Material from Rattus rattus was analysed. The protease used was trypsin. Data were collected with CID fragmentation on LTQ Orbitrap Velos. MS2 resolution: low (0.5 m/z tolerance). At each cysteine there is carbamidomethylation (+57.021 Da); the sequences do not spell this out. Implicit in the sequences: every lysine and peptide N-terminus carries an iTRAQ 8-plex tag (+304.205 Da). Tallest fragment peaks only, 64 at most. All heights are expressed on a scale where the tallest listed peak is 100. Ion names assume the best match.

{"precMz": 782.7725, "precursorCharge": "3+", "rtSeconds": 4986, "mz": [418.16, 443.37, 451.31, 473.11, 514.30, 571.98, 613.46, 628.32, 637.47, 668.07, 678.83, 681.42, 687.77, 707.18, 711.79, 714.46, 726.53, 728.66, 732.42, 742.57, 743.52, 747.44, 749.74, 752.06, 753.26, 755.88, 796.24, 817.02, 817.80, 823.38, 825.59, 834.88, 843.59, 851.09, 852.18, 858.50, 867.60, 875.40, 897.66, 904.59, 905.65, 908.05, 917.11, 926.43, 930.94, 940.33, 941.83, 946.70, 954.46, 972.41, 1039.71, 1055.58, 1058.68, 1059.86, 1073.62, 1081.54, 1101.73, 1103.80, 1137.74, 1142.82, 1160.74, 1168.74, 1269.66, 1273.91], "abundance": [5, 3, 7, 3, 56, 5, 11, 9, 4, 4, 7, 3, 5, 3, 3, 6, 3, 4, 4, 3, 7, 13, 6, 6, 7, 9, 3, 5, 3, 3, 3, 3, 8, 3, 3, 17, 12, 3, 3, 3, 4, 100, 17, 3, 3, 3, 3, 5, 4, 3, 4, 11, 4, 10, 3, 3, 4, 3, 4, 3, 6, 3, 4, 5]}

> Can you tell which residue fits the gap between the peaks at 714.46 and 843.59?
The gap comes to 129.13. The residue that fits is glutamate (E), residue mass 129.04.

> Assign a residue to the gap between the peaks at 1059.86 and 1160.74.
gap=100.88; residue=threonine (T); residue mass=101.05

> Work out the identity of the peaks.
m/z 514.30: y_4
m/z 613.46: y_5
m/z 714.46: y_6
m/z 843.59: y_7
m/z 1073.62: y_9
m/z 747.44: b_4
m/z 946.70: b_6
m/z 1059.86: b_7
m/z 1160.74: b_8
m/z 1273.91: b_9
m/z 867.60: b_13++
m/z 917.11: b_14++
m/z 1055.58: y_9-H2O
m/z 628.32: b_9-H2O++
m/z 908.05: b_14-H2O++
m/z 858.50: b_5-NH3 or b_13-H2O++

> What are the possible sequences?
- LSEIQALTLTEETVPLER (0.99)

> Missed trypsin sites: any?
Count: 0.

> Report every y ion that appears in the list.
y4, y5, y6, y7 and y9.